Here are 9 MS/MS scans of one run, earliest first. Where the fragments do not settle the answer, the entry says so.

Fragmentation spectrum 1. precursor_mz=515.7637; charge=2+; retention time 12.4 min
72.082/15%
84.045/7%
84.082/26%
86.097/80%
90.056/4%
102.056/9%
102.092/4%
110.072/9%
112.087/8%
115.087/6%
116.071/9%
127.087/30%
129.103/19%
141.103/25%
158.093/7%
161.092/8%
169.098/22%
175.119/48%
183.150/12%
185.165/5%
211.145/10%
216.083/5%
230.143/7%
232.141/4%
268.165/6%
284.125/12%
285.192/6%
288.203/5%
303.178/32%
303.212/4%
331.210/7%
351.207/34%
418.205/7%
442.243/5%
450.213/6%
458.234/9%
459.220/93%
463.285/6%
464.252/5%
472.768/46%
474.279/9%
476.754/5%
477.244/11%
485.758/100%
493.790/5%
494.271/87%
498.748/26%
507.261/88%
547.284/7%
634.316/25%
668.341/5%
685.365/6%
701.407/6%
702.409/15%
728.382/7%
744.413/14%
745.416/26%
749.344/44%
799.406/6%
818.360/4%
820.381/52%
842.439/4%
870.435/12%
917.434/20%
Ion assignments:
mz,ion
175.119,y1 +R
331.210,y3 +GV
547.284,y5 +SE
634.316,y6 +S
749.344,y7 +D
820.381,y8 +A
917.434,y9 +P
459.220,y9^2
211.145,b2 +IP
158.093,y1-NH3
442.243,y4-H2O
450.213,y9-H2O^2
183.150,a2
284.125,internal PAD
72.082,V immonium
84.045,E-H2O immonium
86.097,L/I immonium
102.056,E immonium
112.087,R-NH3 immonium
Top candidate: IPADSSEGVR
Match confidence: 0.98
Other candidates: nothing close
Calculated monoisotopic mass: 1029.5091 Da; Mass error: +3.6 ppm; Intensity explained: 37%; Measured neutral mass: 1029.513 Da

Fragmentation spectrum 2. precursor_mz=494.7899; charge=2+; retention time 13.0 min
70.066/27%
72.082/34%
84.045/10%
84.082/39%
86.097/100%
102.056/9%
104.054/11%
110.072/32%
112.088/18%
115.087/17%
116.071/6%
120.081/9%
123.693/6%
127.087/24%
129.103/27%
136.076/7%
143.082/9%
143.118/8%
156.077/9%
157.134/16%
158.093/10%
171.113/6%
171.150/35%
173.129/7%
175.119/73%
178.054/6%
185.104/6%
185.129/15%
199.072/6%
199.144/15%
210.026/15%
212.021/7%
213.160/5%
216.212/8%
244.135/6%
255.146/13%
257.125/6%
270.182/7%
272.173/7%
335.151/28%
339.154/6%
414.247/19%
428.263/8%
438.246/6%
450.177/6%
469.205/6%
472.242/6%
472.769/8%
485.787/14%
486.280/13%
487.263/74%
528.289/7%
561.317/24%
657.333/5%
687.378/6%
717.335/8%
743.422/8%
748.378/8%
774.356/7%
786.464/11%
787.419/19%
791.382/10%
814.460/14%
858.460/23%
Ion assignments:
mz,ion
175.119,y1 +R
414.247,y4 +PAA
561.317,y5 +F
438.246,y8^2 +ASR
185.129,b2 +IA
428.263,b4 +SR
743.422,b7 +FPA
814.460,b8 +A
158.093,y1-NH3
787.419,y7-NH3
858.460,y8-NH3
157.134,a2
786.464,a8
485.787,p-H2O^2
486.280,p-NH3^2
70.066,P immonium
86.097,L/I immonium
112.088,R-NH3 immonium
120.081,F immonium
Top candidate: IASRFPAAR
Match confidence: 0.90
Other candidates: nothing close
Calculated monoisotopic mass: 987.5614 Da; Mass error: +3.9 ppm; Intensity explained: 42%; Measured neutral mass: 987.565 Da

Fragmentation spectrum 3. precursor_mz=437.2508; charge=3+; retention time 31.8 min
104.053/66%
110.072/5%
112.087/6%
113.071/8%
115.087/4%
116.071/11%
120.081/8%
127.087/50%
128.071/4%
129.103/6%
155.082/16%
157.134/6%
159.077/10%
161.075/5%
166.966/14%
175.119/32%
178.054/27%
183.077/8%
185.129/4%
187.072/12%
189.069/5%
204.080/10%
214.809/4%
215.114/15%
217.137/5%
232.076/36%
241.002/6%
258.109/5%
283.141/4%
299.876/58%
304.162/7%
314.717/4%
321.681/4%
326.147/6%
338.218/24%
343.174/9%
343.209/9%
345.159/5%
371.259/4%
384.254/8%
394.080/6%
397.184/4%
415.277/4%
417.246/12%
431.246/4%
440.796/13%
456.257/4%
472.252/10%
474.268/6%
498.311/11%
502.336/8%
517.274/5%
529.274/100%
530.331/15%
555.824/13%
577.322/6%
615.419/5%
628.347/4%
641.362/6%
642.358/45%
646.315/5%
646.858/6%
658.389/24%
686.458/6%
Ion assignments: -
Top candidate: unassigned
Measured neutral mass: 1308.731 Da

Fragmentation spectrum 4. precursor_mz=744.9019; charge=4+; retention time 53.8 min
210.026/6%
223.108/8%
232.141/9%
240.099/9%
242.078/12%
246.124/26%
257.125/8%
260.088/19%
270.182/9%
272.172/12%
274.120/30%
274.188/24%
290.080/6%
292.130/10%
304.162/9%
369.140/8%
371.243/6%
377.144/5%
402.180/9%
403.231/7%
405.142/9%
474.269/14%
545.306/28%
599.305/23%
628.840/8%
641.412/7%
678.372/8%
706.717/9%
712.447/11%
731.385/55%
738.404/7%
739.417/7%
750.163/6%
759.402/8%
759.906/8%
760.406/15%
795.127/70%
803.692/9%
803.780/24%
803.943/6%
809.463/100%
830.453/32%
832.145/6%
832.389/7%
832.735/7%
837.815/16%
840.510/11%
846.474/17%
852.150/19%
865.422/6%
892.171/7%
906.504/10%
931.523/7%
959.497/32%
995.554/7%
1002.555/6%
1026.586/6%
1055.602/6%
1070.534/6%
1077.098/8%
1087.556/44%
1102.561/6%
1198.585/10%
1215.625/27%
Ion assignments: -
Top candidate: no reliable match
Measured neutral mass: 2975.578 Da

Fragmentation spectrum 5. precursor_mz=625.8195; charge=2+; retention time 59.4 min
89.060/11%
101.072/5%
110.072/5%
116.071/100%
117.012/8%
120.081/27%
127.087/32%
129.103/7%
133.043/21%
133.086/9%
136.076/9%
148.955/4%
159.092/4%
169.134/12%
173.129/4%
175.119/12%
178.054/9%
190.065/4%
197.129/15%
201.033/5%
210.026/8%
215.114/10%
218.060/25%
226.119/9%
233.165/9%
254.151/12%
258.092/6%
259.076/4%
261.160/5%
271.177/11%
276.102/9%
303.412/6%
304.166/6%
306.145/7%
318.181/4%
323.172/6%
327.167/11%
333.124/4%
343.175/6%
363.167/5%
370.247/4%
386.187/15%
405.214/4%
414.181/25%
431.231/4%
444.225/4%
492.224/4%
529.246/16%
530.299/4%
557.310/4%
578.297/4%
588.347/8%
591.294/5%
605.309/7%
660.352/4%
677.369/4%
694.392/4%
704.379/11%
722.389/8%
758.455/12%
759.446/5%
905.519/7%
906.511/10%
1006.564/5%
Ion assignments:
mz,ion
116.071,y1 +P
276.102,y2 +C(cam)
333.124,y3 +G
529.246,y5 +PV
261.160,b2 +LF
318.181,b3 +G
722.389,b7
258.092,y2-H2O
414.181,y4-H2O
605.309,b6-H2O
704.379,b7-H2O
233.165,a2
694.392,a7
254.151,internal PVG
304.166,internal GFV
306.145,internal FGT
363.167,internal FGTG
405.214,internal TGFV
120.081,F immonium
133.043,C(cam) immonium
Top candidate: LFGTGFVPVGC(cam)P
Match confidence: 0.85
Other candidates: nothing close
Calculated monoisotopic mass: 1249.6165 Da; Mass error: +6.3 ppm; Intensity explained: 45%; Measured neutral mass: 1249.624 Da

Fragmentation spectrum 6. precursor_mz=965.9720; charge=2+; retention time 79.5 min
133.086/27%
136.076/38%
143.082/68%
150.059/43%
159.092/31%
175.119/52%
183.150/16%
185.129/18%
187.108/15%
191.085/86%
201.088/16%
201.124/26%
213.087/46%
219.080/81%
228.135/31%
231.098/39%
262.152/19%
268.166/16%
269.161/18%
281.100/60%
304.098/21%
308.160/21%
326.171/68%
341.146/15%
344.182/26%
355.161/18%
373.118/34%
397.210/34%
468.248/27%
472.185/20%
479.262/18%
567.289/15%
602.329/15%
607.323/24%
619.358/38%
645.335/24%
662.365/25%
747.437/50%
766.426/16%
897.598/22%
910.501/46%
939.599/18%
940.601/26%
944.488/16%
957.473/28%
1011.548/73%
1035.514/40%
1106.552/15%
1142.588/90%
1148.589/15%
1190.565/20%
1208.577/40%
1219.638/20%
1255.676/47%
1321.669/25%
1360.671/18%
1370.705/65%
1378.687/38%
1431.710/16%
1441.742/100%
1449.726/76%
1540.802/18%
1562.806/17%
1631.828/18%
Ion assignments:
mz,ion
175.119,y1 +R
262.152,y2 +S
747.437,y7
910.501,y8 +Y
1011.548,y9 +T
1142.588,y10 +M
1255.676,y11 +L
1370.705,y12 +D
1441.742,y13 +A
1540.802,y14 +V
304.098,b3 +DGM
373.118,b4-H2O
472.185,b5-H2O
136.076,Y immonium
Top candidate: DGMSVADLMTYGTTLLSR
Match confidence: 0.99
Other candidates: nothing close
Calculated monoisotopic mass: 1929.9176 Da; Mass error: +6.1 ppm; Intensity explained: 31%; Measured neutral mass: 1929.929 Da

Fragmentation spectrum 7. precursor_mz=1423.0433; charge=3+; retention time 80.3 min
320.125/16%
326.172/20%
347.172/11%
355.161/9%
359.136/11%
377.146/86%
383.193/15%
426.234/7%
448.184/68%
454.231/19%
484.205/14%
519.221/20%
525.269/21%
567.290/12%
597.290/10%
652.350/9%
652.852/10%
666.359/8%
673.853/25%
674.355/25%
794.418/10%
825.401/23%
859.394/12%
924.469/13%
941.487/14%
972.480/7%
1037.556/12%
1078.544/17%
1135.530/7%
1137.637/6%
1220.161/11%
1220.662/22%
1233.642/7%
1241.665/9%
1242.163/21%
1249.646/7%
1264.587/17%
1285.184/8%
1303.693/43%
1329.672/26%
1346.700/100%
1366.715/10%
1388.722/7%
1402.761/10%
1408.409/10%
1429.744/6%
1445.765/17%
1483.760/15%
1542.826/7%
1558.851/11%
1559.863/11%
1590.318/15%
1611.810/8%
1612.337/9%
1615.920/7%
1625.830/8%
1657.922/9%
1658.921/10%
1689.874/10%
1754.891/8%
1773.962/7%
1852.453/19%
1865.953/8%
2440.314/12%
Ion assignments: -
Top candidate: unidentified
Measured neutral mass: 4266.108 Da

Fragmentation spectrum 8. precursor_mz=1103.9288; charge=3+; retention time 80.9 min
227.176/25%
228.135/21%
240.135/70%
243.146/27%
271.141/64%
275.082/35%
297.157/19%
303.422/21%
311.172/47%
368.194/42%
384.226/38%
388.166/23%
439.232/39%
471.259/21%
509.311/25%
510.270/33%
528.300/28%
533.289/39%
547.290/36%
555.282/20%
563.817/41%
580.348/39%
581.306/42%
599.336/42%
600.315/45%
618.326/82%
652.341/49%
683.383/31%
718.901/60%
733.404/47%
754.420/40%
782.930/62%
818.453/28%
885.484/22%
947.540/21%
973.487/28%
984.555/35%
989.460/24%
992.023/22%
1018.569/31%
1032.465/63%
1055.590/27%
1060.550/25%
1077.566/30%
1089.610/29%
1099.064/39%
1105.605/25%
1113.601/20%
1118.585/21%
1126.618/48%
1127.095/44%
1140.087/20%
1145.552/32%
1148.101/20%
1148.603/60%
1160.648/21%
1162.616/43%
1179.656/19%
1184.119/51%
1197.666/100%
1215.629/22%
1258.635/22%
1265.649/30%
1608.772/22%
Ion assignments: -
Top candidate: unassigned
Measured neutral mass: 3308.765 Da

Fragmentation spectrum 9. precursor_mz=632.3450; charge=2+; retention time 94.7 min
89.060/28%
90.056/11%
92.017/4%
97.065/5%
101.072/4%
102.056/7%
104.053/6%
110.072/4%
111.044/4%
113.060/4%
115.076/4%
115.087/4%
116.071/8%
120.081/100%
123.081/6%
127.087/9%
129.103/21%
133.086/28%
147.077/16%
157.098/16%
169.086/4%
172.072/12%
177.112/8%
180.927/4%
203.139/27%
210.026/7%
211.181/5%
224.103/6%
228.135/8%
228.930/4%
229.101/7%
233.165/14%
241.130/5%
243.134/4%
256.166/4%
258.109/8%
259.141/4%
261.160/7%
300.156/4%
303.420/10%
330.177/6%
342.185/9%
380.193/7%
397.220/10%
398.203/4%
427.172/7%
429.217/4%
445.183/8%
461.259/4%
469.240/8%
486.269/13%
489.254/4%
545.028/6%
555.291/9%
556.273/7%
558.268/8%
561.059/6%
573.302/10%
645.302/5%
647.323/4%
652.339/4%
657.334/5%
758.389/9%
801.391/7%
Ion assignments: -
Top candidate: not identified
Measured neutral mass: 1262.675 Da

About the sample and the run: Organism(s): Candidatus Nitrospira inopinata. Protease used: trypsin. Instrument used: Q Exactive HF. Fragmentation used: HCD.